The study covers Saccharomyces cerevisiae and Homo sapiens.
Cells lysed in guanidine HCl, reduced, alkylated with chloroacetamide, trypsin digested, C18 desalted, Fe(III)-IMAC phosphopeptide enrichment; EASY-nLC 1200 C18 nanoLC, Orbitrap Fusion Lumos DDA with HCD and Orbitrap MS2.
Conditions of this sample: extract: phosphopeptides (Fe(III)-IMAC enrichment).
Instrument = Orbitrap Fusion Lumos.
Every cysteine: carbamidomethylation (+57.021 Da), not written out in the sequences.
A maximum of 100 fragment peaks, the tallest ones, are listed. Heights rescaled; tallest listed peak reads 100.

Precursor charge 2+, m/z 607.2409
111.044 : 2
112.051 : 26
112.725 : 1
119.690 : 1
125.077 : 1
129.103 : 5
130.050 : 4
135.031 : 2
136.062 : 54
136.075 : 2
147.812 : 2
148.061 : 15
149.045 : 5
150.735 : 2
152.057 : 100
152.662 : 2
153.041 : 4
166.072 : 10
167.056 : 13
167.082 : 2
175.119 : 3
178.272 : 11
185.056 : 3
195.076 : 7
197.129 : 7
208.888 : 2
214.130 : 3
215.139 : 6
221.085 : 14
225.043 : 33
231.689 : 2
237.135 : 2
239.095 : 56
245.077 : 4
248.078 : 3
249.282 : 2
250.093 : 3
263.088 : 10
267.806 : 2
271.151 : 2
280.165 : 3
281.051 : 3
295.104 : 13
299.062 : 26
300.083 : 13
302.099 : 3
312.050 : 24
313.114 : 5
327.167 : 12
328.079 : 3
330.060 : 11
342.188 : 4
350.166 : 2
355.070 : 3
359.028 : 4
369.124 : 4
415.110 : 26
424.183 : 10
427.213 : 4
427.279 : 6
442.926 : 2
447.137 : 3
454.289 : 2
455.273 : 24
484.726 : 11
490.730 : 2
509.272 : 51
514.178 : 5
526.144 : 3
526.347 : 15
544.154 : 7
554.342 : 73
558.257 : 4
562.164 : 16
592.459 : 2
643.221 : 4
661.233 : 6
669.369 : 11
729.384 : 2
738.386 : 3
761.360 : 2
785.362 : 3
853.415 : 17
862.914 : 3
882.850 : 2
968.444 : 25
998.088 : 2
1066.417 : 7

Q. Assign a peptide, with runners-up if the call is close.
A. GRGALVDS[+79.9663]DDE
Probability correct: 99%

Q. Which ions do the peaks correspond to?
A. y1-H2O = 130.05, y1 = 148.06, b2 = 214.13, y2-H2O = 245.08, y2 = 263.09, b3 = 271.15, b4 = 342.19, b9-H3PO4^2 = 427.21, a5 = 427.28, y4-H3PO4 = 447.14, b5 = 455.27, b10-H3PO4^2 = 484.73, a6 = 526.35, b6 = 554.34, precursor-H3PO4^2 = 558.26, y5-H3PO4 = 562.16, y6-H3PO4 = 661.23, b7 = 669.37, b8-H3PO4 = 738.39, b9-H3PO4 = 853.42, b10-H3PO4 = 968.44, b10 = 1066.42